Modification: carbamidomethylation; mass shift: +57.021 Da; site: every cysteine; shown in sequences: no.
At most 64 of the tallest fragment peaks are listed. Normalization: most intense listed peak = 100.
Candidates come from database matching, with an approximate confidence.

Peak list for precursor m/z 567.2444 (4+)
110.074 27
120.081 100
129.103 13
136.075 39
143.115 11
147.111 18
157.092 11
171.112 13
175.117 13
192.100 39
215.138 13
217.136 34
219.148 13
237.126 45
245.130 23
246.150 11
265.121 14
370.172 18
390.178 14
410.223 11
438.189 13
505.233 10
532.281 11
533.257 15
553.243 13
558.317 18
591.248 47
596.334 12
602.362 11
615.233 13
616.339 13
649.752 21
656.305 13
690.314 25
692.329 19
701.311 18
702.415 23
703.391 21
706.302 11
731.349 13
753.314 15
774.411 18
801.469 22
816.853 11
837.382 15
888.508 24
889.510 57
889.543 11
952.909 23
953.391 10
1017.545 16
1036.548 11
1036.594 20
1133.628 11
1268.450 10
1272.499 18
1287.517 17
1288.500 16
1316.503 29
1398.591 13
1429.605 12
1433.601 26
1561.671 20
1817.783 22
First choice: YTPSGQAGAAASESLFVSNHAY, carrying a potassium ion in place of a proton (+37.956 Da) at an undetermined site [0.90]
Ions assigned: immonium F 120.081; y5 591.248; a2 237.126; immonium Y 136.075; b14 1316.503; immonium H 110.074; y13 1433.601; y6 690.314; y19^2 952.909; y18 1817.783; y15 1561.671; int. PSGQ 370.172; y7 837.382; b2 265.121; y3 390.178; b15 1429.605; y16^2 816.853

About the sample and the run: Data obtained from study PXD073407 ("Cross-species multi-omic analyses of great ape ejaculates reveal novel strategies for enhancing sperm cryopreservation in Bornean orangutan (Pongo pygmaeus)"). Organisms in this study: Pan troglodytes and Pongo pygmaeus. Sample conditions: material: sperm cells. Proteins were digested with trypsin. Spectra were acquired on Orbitrap Fusion.